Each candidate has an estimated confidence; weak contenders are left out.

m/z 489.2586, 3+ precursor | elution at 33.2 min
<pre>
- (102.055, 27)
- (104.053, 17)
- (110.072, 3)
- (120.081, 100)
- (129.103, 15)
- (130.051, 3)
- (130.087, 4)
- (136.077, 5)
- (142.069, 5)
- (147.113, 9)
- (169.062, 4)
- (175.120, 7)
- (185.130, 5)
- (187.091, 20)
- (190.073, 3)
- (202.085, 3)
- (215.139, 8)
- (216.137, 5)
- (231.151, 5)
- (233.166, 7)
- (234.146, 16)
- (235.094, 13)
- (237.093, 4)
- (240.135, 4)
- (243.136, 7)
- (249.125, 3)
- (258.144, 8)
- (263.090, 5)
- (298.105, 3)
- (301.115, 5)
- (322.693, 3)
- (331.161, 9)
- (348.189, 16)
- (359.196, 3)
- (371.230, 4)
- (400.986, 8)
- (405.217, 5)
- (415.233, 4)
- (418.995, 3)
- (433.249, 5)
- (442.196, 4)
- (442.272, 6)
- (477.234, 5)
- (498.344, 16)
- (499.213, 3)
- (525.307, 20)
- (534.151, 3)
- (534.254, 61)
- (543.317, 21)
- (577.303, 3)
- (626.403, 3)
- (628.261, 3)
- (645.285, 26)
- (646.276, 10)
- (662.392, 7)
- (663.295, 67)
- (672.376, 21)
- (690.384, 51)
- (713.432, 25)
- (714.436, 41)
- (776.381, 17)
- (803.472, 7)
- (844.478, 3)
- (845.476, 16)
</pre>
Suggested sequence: KEIATFLEGENSK (prob. 99%)
Modifications: none; Formula: C64H104N16O23; Theoretical neutral mass: 1464.7460 Da; Protein match: Mitochondrial import inner membrane translocase subunit TIM8 (TIM8, P57744); Position in protein: 18-30; Protein's organism: Saccharomyces cerevisiae; Precursor neutral mass: 1464.754 Da
Fragment assignments:
147.113 y1
234.146 y2
348.189 y3
477.234 y4
534.254 y5
663.295 y6
776.381 y7
258.144 b2
371.230 b3
442.272 b4
543.317 b5
690.384 b6
803.472 b7
129.103 y1-H2O
130.087 y1-NH3
216.137 y2-H2O
331.161 y3-NH3
645.285 y6-H2O
646.276 y6-NH3
240.135 b2-H2O
525.307 b5-H2O
672.376 b6-H2O
662.392 a6
185.130 IA internal
202.085 NS internal
215.139 EI-CO internal
243.136 EI internal
249.125 TF internal
301.115 GEN internal
433.249 IATF internal
102.055 imm. E
120.081 imm. F

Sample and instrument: Derived from Saccharomyces cerevisiae. Experimental condition: material: mitochondria; genotype: fmp40 deletion; method: Orbitrap Exploris 480, DDA positive mode. Protease for the digest: trypsin. MS/MS fragmentation: HCD.